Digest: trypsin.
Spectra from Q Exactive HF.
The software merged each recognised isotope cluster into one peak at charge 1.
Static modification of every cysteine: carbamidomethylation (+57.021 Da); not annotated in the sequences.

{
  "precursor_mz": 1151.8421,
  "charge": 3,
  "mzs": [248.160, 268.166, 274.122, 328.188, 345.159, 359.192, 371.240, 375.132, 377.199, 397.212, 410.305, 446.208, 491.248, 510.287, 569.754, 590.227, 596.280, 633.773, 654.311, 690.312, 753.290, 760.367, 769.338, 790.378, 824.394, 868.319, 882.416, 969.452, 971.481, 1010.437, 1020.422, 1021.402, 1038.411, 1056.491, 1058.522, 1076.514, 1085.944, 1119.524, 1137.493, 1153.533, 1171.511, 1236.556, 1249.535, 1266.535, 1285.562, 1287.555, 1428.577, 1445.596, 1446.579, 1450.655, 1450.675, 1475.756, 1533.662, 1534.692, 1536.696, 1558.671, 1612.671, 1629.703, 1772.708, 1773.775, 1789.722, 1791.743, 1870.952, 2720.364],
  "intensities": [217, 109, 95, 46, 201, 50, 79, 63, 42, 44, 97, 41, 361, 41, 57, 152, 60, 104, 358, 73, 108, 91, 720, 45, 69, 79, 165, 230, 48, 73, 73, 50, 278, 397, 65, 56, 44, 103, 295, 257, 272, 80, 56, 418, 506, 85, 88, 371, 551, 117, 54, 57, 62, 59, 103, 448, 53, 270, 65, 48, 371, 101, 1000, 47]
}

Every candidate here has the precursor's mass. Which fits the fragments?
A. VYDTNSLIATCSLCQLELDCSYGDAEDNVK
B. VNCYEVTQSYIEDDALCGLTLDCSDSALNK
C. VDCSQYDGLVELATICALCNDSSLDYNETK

Option C, VDCSQYDGLVELATICALCNDSSLDYNETK. Matched b and y ions: 1 for A, 0 for B and 22 for C.

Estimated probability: 0.99
Assignments:
769.338 y6
1285.562 y11
1558.671 y13
1266.535 b11
1056.491 y9
1445.596 y12
1789.722 y15
491.248 y4
654.311 y5
1137.493 b10
1038.411 b9
1171.511 y10
1629.703 y14
969.452 y8
248.160 y2
345.159 int. ICA
882.416 y7
590.227 b5
1450.655 b13
753.290 b6
274.122 int. IC
1428.577 y12-17
868.319 b7
1020.422 b9-18
1772.708 y15-17
375.132 b3
1534.692 b14-17
1612.671 y14-17
1021.402 b9-17
359.192 y3-18
377.199 y3
446.208 int. ATIC